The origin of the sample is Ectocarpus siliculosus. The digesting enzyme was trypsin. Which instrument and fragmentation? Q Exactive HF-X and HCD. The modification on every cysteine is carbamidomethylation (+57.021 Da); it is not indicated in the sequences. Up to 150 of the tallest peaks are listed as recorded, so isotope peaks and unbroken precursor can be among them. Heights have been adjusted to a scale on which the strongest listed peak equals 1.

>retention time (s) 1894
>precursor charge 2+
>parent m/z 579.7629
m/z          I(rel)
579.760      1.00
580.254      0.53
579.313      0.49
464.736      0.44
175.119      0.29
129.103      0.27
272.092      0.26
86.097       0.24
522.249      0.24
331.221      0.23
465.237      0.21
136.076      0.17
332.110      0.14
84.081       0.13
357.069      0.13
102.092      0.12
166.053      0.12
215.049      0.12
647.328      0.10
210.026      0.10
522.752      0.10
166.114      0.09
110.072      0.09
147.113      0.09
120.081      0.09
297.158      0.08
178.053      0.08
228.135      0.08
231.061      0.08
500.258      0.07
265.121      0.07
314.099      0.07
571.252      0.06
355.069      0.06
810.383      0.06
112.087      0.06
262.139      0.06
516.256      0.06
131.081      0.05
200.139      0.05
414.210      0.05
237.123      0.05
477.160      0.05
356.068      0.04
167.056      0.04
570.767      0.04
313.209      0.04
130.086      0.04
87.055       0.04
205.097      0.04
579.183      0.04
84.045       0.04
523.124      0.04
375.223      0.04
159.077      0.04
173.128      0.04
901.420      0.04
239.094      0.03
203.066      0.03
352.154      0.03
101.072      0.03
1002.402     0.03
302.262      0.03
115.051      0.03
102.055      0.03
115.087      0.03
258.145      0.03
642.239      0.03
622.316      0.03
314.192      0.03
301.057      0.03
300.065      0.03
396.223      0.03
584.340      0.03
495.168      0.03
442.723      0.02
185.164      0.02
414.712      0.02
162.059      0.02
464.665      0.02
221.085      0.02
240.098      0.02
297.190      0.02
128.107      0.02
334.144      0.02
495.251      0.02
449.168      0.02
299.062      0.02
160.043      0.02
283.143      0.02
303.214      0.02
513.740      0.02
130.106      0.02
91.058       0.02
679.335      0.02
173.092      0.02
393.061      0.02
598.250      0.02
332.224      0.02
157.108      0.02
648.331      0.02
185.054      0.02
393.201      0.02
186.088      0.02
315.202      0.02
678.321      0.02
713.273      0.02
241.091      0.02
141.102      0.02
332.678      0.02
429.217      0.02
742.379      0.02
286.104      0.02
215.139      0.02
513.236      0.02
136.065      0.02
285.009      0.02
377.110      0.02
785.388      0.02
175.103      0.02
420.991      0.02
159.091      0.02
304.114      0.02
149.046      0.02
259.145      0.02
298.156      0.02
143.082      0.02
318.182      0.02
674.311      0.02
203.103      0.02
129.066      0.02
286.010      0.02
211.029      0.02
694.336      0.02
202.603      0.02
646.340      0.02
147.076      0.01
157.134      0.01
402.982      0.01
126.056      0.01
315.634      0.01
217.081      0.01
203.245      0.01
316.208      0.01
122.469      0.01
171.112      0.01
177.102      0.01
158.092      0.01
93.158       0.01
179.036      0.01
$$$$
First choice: DDTYFADRR
Match confidence: 0.99
Not ruled out: n/a
Mods: none | Error: +0.9 ppm | Share of listed intensity explained: 42% | Protein's organism: Ectocarpus siliculosus | Cleavage: one end was not made by the enzyme | Stretches of unproven order: none
Peak labels: 112.087 immonium R-NH3, 120.081 immonium F, 136.076 immonium Y, 157.108 y1-H2O, 158.092 y1-NH3, 175.119 y1, 203.066 a2, 231.061 b2, 259.145 y4++, 304.114 a3, 313.209 y2-H2O, 314.099 b3-H2O, 314.192 y2-NH3, 331.221 y2, 332.110 b3, 332.224 y2 isotope, 332.678 y5++, 414.210 y6++, 414.712 y6++ isotope, 429.217 y3-NH3, 464.736 y7++, 465.237 y7++ isotope, 477.160 b4-H2O, 495.168 b4, 500.258 y4-NH3, 513.236 y8-H2O++, 513.740 y8-NH3++, 522.249 y8++, 522.752 y8++ isotope, 570.767 precursor-H2O++, 571.252 precursor-NH3++, 579.760 precursor++, 642.239 b5, 646.340 y5-H2O, 647.328 y5-NH3, 648.331 y5-NH3 isotope, 713.273 b6, 810.383 y6-NH3